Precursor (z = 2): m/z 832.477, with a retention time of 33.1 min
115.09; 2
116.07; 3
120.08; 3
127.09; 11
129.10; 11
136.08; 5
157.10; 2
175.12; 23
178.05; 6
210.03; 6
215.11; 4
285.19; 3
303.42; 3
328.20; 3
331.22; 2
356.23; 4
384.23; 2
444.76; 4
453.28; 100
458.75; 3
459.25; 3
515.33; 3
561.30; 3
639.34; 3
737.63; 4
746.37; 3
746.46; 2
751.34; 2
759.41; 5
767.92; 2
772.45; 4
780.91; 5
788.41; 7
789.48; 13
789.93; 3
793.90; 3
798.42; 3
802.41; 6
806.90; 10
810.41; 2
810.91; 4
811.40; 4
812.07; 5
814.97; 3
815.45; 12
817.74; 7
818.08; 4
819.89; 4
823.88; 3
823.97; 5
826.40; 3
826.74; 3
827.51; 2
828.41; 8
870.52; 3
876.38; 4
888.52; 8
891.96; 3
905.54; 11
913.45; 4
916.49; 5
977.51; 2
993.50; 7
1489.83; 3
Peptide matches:
  GLGGVFLDPHRGAIVR (90%)
Share of listed intensity explained: 47%; Bonds covered: 5 of 15; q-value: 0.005; Protein match: Putative Blue copper protein (NITINOP_0542, A0A0S4KQS4); Location: 105-120; Taxon: Candidatus Nitrospira; Neutral mass: 1662.939 Da; Order not fixed by the main ion series: G1-V5, F6-D8, P9-R11, G12-A13, I14-V15
Identified fragments:
* 120.08 = imm(F)
* 129.10 = GV-CO internal
* 157.10 = GV internal
* 175.12 = y1
* 356.23 = a5
* 384.23 = b5
* 444.76 = y8-NH3 2+
* 453.28 = y8 2+
* 515.33 = y5
* 639.34 = b13 2+
* 759.41 = b8
* 823.97 = precursor-NH3 2+
* 888.52 = y8-NH3
* 905.54 = y8
* 1489.83 = b15

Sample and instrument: Organism of origin: Candidatus Nitrospira inopinata. Digestion of the proteins employed trypsin. Spectra from Q Exactive HF, fragmentation method HCD.